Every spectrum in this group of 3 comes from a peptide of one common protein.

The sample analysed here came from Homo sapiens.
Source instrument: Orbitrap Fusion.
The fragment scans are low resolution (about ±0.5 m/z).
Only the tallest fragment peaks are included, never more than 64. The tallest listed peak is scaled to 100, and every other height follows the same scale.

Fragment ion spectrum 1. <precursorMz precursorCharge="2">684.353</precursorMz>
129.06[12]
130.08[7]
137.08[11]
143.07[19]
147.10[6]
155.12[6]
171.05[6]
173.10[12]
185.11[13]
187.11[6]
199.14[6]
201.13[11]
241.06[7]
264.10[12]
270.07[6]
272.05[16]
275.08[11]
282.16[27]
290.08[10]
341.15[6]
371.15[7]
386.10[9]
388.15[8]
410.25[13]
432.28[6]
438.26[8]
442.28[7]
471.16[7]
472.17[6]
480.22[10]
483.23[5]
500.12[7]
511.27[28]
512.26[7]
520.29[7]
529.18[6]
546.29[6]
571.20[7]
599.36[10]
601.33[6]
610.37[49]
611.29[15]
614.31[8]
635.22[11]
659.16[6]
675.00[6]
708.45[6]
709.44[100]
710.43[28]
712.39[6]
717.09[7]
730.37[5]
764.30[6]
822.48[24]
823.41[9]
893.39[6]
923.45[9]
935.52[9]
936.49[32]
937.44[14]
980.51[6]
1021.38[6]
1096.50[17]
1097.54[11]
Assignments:
- y6, 709.44
- y5, 610.37
- y8, 936.49
- y4, 511.27
- y6 M+1, 710.43
- y2, 282.16
- y7, 822.48
- b2, 143.07
- y9, 1096.50
- b3, 272.05
- y5 M+1, 611.29
- y8 M+1, 937.44
- y3, 410.25
- y1, 185.11
- y2-H2O, 264.10
- y9 M+1, 1097.54
- y7 M+1, 823.41
- y4 M+1, 512.26
- b6, 659.16
- b5-NH3, 529.18
- b4, 432.28
- b5, 546.29
- a7, 730.37
Peptide call: AAEC[Carbamidomethyl]NIVVTQPR[Label:13C(6)15N(4)] (confidence 99%)

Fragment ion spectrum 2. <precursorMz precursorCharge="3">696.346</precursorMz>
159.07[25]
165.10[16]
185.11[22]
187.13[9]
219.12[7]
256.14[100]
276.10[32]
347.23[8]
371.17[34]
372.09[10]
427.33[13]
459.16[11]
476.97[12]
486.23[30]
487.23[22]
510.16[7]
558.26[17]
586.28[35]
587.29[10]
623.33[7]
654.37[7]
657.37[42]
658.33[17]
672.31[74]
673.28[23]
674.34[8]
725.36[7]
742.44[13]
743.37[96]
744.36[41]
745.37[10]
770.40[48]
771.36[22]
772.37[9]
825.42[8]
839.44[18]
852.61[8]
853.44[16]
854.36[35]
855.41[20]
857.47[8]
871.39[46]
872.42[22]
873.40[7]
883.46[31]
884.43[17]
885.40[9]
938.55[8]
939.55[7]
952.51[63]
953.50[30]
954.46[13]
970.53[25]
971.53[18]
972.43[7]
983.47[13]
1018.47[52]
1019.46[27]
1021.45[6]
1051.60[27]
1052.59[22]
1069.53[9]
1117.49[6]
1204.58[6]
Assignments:
- y2, 256.14
- y6, 743.37
- y5, 672.31
- y8, 1018.47
- b7, 770.40
- y7, 871.39
- b6, 657.37
- y6 M+1, 744.36
- y7-NH3, 854.36
- b5, 586.28
- y3, 371.17
- b8, 883.46
- y4, 486.23
- y8 M+1, 1019.46
- b10-H2O, 1051.60
- W immonium, 159.07
- b9 or y17++, 970.53
- y5 M+1, 673.28
- b7 M+1, 771.36
- y7 M+1, 872.42
- y1, 185.11
- b10-H2O M+1, 1052.59
- y7-NH3 M+1, 855.41
- a5, 558.26
- b8 M+1, 884.43
- b6 M+1, 658.33
- y7-H2O, 853.44
- a7 or y13-H2O++, 742.44
- b9-H2O++, 476.97
- y3 M+1, 372.09
- b5 M+1, 587.29
- b10, 1069.53
- y6-H2O, 725.36
- y5-H2O, 654.37
- y9, 1117.49
- y10, 1204.58
Peptide call: FSDHVALLSVFQAWDDAR[Label:13C(6)15N(4)] (confidence 99%)

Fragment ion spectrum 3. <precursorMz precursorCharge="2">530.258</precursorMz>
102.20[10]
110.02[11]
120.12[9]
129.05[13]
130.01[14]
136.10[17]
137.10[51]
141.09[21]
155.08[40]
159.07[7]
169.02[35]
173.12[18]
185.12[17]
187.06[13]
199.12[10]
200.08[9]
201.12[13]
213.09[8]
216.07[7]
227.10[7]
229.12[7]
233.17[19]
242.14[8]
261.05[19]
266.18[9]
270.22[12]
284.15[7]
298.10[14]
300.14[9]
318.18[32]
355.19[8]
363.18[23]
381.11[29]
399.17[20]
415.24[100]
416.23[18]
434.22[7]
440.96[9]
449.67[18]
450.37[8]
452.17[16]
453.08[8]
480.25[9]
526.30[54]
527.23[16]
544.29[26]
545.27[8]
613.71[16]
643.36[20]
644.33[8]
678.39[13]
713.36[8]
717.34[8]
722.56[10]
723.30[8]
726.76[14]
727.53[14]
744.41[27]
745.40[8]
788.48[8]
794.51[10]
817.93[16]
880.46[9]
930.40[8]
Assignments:
- y3, 415.24
- y4-H2O, 526.30
- y1-H2O, 137.10
- y1, 155.08
- b2-H2O, 169.02
- y2, 318.18
- y6, 744.41
- y4, 544.29
- y5, 643.36
- b4-H2O, 399.17
- y3 M+1, 416.23
- Y immonium, 136.10
- b3-H2O, 298.10
- b2, 187.06
- y2-H2O, 300.14
- y6 M+1, 745.40
- y4 M+1, 545.27
- y5 M+1, 644.33
- y8, 930.40
- a2, 159.07
Peptide call: EGETVEPYK[Label:13C(6)15N(2)] (confidence 99%)

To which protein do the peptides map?
ATP-dependent RNA helicase A (DHX9, Q08211).

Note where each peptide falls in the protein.
EGETVEPYK (267-275), AAECNIVVTQPR (435-446), FSDHVALLSVFQAWDDAR (912-929).

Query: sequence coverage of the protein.
3% of the sequence (39 out of 1270 residues).